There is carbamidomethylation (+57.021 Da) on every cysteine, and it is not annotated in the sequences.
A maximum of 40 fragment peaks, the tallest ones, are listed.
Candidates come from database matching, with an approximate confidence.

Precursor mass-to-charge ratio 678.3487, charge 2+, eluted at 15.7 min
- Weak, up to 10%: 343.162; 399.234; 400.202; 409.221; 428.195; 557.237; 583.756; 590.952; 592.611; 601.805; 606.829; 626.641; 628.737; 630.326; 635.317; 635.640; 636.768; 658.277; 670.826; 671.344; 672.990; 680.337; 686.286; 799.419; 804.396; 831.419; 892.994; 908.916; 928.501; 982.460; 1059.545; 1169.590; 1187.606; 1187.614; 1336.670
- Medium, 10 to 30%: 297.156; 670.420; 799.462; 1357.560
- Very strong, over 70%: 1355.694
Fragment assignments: 670.42 is y6 | 799.46 is y7 | 928.50 is y8 | 1059.55 is y9 | 1187.61 is y10 | 297.16 is b3 | 428.20 is b4 | 557.24 is b5 | 686.29 is b6 | 1169.59 is y10-H2O | 400.20 is a4 | 1355.69 is precursor
Best match: PAQMEEPSVVLR
How sure: high
Modifications: none; Formula: C58H98N16O19S; Monoisotopic mass: 1354.6915 Da; Backbone bonds with an ion: 5 of 11; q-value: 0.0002; From protein: Two component regulator propeller domain protein (Amuc_0371, B2UN98); Location: 397-408; Precursor neutral mass: 1354.683 Da; Order not fixed by the main ion series: P1-A2, P7-R12

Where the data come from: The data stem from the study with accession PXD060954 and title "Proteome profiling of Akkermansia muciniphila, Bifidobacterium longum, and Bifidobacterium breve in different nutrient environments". The sample derives from Akkermansia muciniphila ATCC BAA-835. Sample details: strain: ATCC BAA-835; treatment: monoculture; medium: BHI base medium; material: cell pellet; time: 24 h. Cleaved with trypsin. The mass spectrometer used for acquisition was timsTOF Pro.